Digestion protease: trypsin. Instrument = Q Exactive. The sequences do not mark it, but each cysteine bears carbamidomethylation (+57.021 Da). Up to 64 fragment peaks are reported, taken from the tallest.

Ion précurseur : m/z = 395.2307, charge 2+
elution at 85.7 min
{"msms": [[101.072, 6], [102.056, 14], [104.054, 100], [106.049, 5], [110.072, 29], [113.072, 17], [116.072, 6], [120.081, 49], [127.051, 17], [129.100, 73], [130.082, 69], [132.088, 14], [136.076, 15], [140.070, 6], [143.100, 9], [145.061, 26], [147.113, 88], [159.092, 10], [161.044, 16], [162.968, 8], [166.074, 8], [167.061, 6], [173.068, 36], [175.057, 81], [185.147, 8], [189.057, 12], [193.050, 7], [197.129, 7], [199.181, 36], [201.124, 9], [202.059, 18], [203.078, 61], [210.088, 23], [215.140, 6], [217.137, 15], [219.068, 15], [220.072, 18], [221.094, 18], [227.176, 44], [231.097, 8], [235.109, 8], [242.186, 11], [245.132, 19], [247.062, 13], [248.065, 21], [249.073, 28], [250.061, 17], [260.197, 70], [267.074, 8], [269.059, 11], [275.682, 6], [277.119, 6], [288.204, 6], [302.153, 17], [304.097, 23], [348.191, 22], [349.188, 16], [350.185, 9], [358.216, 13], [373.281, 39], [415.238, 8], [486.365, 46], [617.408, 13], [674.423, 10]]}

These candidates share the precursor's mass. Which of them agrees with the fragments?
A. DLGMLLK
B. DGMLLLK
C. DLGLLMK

Answer: B
Matches (b and y ions) = 4 for A, 7 for B and 2 for C.

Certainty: high, 99%
Annotation: imm. M = 104.054 | y1 = 147.113 | y2 = 260.197 | y4 = 486.365 | y3 = 373.281 | a2 = 145.061 | b3 = 304.097 | int. GML = 302.153 | y5 = 617.408 | int. MLL = 358.216 | y2-H2O = 242.186 | y6 = 674.423 | int. GMLL = 415.238